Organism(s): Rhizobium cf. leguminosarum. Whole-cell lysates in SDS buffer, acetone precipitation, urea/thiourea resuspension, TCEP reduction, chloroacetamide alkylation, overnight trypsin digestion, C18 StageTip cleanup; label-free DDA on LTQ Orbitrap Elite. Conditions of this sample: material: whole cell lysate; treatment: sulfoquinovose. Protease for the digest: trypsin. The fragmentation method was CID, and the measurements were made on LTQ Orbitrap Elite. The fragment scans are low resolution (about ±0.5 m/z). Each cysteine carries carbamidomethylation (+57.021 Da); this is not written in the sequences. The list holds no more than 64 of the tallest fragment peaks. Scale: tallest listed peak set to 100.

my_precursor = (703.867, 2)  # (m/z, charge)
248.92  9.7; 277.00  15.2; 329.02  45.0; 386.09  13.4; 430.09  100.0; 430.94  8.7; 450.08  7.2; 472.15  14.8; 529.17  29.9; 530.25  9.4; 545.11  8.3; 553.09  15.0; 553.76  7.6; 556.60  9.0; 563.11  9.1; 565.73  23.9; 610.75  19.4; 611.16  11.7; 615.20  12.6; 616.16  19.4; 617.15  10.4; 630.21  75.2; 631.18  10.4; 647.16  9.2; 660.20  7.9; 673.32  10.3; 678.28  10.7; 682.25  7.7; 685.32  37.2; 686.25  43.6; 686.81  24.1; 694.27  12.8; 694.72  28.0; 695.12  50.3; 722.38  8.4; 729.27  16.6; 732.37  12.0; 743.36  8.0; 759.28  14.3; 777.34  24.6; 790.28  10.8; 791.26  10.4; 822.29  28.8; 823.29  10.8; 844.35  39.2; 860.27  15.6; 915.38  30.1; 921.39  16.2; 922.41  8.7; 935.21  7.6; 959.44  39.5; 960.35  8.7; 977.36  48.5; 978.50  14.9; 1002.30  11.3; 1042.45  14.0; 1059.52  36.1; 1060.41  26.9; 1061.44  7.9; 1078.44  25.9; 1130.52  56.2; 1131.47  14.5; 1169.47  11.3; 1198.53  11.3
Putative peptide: IYAGSADVTVTPGR
How sure: secure, 99%
Mods: none
Intensity explained: 63%
Backbone bonds with an ion: 11 of 13
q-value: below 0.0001
Neutral mass: 1405.719 Da
Order taken from the database: P12-R14
Marked peaks: y4 = 430.09 | y6 = 630.21 | y12 = 1130.52 | precursor-H2O++ = 695.12 | b10 = 977.36 | y3 = 329.02 | b10-H2O = 959.44 | y8 = 844.35 | y11 = 1059.52 | y9 = 915.38 | y5 = 529.17 | b11 = 1078.44 | b8 = 777.34 | y12++ = 565.73 | y7 = 729.27 | b9-H2O = 860.27 | b2 = 277.00 | b10 iso1 = 978.50 | y12 iso1 = 1131.47 | b8-H2O = 759.28 | y11-NH3 = 1042.45 | y10 = 1002.30 | b7 = 678.28 | y6 iso1 = 631.18 | y5 iso1 = 530.25 | y13++ = 647.16 | b6 = 563.11 | y4 iso1 = 430.94 | b10-H2O iso1 = 960.35 | b6-H2O = 545.11 | b7-H2O = 660.20